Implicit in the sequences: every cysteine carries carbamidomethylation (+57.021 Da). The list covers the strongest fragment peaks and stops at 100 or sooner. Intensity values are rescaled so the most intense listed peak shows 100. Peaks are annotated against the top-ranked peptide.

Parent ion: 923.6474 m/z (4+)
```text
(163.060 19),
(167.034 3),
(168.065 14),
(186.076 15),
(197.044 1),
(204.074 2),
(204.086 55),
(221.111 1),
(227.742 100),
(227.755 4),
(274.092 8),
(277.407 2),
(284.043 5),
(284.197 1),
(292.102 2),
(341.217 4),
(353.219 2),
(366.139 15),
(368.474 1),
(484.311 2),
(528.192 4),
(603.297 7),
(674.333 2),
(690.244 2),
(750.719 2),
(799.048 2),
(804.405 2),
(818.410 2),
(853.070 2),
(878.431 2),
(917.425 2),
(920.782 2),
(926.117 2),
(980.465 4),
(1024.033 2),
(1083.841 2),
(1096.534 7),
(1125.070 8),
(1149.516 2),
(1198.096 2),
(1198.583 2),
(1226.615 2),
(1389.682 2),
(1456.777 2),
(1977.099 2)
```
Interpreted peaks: 168.065 HexNAc-2H2O | 186.076 HexNAc-H2O | 204.086 HexNAc | 284.197 b3 | 341.217 internal LLN | 353.219 b4-H2O | 366.139 HexHexNAc | 484.311 b5 | 528.192 Hex2HexNAc | 603.297 y5 | 674.333 y6 | 799.048 Y2^3 | 853.070 Y3^3 | 917.425 y8 | 1096.534 Y1^2 | 1149.516 y10 | 1198.096 Y2^2
Match: AVISLLNETMNEAPEETK, glycosylated (about 1703 Da of glycan, composition uncertain)
Est. probability: 90%
Measured neutral mass: 3690.560 Da

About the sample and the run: The proteins were cleaved with trypsin. Spectra were acquired by HCD fragmentation.